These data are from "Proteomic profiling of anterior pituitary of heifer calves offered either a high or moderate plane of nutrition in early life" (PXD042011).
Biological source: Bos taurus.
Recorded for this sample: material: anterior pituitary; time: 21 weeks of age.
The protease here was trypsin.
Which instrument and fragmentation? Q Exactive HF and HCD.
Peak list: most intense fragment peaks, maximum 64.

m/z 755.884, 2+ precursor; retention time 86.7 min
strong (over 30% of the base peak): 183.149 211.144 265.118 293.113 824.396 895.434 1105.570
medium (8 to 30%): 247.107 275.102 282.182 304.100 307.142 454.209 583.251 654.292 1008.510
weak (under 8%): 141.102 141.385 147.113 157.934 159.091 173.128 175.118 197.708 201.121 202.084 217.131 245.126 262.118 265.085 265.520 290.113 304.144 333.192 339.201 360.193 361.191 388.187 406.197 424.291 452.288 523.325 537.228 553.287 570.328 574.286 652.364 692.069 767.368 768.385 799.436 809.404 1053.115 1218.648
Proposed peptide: EYLPIAGLAEFC(+57.02)K, 99%
Molecular formula: C70H107N15O20S | Explained intensity: 81% | Observed mass: 1509.753 Da
Assignments:
147.113 → y1
307.142 → y2
454.209 → y3
583.251 → y4
654.292 → y5
767.368 → y6
824.396 → y7
895.434 → y8
1008.510 → y9
1105.570 → y10
553.287 → y10++
1218.648 → y11
293.113 → b2
406.197 → b3
290.113 → y2-NH3
275.102 → b2-H2O
388.187 → b3-H2O
265.118 → a2
183.149 → internal LP-CO
211.144 → internal LP
282.182 → internal PIA
339.201 → internal PIAG
452.288 → internal PIAGL
523.325 → internal PIAGLA